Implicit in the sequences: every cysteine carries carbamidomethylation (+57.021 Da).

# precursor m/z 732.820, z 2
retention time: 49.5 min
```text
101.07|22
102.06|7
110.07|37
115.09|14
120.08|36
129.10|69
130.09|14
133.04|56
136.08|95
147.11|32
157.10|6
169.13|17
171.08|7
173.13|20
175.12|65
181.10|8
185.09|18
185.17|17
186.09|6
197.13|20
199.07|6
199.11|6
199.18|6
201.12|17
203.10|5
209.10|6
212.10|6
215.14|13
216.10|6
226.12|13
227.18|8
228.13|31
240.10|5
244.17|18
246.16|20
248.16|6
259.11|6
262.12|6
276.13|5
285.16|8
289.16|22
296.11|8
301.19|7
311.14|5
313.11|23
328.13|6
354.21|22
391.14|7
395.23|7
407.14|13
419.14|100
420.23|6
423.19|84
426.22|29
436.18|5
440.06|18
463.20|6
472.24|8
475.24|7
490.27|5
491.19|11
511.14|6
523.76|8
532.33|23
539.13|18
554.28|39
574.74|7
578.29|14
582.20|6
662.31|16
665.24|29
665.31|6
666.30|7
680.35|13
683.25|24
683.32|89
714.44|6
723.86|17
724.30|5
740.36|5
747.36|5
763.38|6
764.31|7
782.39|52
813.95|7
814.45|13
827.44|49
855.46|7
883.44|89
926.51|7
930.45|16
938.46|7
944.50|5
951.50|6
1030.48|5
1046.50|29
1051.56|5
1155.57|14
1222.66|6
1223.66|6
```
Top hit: [Gln->pyro-Glu]-QFCYTVEQHNR - 0.99
Modifications: cyclisation to pyroglutamate on the N-terminus | Calculated monoisotopic mass: 1463.6252 Da | Cleavages seen: 9 of 10 | Source protein: GRIP and coiled-coil domain-containing protein 2 (GCC2, Q8IWJ2) | Position in protein: 414-424 | Neutral mass: 1463.625 Da | Residues the ladder does not order: Q1-F2
Peak annotations: immonium Q (101.07) | immonium E (102.06) | immonium H (110.07) | immonium F (120.08) | immonium C(cam) (133.04) | immonium Y (136.08) | internal TV-CO (173.13) | y1 (175.12) | internal TV (201.12) | b2 (259.11) | y2 (289.16) | a3 (391.14) | b3 (419.14) | y3 (426.22) | y8^2+ (523.76) | y4 (554.28) | b4 (582.20) | b5-H2O (665.24) | b5 (683.25) | y5 (683.32) | prec-NH3^2+ (724.30) | b6-H2O (764.31) | y6 (782.39) | y7 (883.44) | y8 (1046.50)

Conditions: Taxon: Homo sapiens. Recorded for this sample: material: bladder tissue; method: LC-MS/MS, Q Exactive HF. Cleavage enzyme: trypsin. Spectra were acquired by HCD fragmentation.